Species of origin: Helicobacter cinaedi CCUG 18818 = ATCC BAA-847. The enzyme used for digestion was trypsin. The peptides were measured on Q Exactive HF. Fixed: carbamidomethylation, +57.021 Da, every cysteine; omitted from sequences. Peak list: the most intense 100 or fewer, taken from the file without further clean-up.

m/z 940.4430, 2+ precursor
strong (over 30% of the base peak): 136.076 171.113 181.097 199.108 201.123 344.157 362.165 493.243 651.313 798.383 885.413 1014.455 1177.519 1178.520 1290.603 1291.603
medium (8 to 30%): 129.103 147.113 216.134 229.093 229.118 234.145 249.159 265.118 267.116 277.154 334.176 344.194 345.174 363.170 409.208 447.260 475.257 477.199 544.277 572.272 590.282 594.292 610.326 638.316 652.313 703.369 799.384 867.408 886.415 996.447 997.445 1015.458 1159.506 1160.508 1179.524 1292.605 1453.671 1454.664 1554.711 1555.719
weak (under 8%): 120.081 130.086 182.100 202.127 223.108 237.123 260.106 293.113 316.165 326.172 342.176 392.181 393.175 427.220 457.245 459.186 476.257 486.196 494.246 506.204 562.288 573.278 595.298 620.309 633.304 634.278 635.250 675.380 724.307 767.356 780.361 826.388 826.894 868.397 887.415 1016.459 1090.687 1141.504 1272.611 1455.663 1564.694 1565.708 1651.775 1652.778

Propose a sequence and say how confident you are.
- DLPTYLYESFGTMQSK (almost certain, 99%)

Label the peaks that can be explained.
120.081	F immonium
129.103	y1-H2O
130.086	y1-NH3
136.076	Y immonium
147.113	y1
171.113	internal PT-CO
181.097	internal PT-H2O
182.100	internal PT-H2O isotope
199.108	internal PT
201.123	a2
202.127	a2 isotope
216.134	y2-H2O
229.118	b2
234.145	y2
237.123	internal TY-CO
249.159	internal YL-CO
260.106	internal MQ
265.118	internal TY
277.154	internal YL
293.113	internal YE
326.172	b3
344.194	y3-H2O
345.174	y3-NH3
393.175	internal SFGT
409.208	b4-H2O
427.220	b4
475.257	internal LPTY
476.257	internal LPTY isotope
493.243	y4
494.246	y4 isotope
562.288	a5
572.272	b5-H2O
573.278	b5-H2O isotope
590.282	b5
594.292	y5
595.298	y5 isotope
633.304	y6-H2O
638.316	internal PTYLY
651.313	y6
652.313	y6 isotope
703.369	b6
767.356	internal PTYLYE
798.383	y7
799.384	y7 isotope
826.388	y14++
826.894	y14++ isotope
867.408	y8-H2O
885.413	y8
886.415	y8 isotope
887.415	y8 2nd isotope
996.447	y9-H2O
997.445	y9-H2O isotope
1014.455	y9
1015.458	y9 isotope
1016.459	y9 2nd isotope
1159.506	y10-H2O
1160.508	y10-H2O isotope
1177.519	y10
1178.520	y10 isotope
1179.524	y10 2nd isotope
1290.603	y11
1291.603	y11 isotope
1292.605	y11 2nd isotope
1453.671	y12
1454.664	y12 isotope
1455.663	y12 2nd isotope
1554.711	y13
1555.719	y13 isotope
1651.775	y14
1652.778	y14 isotope

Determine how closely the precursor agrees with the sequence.
Compared with the calculated m/z (940.4428), the error amounts to +0.3 ppm.

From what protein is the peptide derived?
Type VI secretion protein, EvpB/VC_A0108 family (evpB, A0AAI8MPS7), residues 301 to 316.

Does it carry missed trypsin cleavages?
Missed cleavages: none.

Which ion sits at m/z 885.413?
At m/z 885.413: y8, corresponding to the last 8 residues (SFGTMQSK), charge 1+.